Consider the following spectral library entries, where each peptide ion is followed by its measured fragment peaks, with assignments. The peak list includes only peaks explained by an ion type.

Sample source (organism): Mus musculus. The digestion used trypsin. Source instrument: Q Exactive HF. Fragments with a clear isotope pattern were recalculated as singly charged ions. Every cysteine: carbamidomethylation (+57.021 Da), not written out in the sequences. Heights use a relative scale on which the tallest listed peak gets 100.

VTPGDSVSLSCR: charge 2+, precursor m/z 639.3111
173.127: 30% (a2) / 175.118: 7% (y1)
201.123: 18% (b2) / 270.107: 49% (internal PGD)
357.140: 22% (internal PGDS) / 422.181: 16% (y3)
530.243: 9% (y10-H2O++) / 535.265: 8% (y4)
622.295: 87% (y5) / 721.365: 24% (y6)
808.395: 37% (y7) / 923.422: 22% (y8)
980.442: 49% (y9) / 1077.495: 100% (y10)
Probability correct: 0.99